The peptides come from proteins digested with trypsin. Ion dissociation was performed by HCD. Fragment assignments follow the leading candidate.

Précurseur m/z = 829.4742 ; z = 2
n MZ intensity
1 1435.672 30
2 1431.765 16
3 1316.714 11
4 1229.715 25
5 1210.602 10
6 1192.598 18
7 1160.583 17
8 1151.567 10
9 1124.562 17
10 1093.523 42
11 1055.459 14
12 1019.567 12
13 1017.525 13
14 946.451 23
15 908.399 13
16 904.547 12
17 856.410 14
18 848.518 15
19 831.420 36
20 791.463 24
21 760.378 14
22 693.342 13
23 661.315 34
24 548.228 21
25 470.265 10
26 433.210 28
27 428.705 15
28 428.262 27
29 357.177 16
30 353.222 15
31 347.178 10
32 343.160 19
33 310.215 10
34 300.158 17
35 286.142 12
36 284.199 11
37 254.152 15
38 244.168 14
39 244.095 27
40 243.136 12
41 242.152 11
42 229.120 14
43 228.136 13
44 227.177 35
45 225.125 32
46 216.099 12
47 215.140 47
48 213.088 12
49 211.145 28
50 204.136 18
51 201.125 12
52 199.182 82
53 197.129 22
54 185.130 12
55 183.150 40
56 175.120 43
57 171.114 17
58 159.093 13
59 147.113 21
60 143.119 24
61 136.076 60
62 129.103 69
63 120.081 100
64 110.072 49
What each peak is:
ion	m/z
y1 +R	175.120
y7	791.463
y8 +I	904.547
y9 +D	1019.567
y11 +PL	1229.715
y13 +DS	1431.765
b2 +IL	227.177
a2	199.182
Peptide call: ILDSPLDITTSTIIR (prob. 0.90)
PTMs: none; Formula: C73H128N18O25; Error: +2.4 ppm; Intensity explained: 17%; Backbone bonds with an ion: 6 of 14; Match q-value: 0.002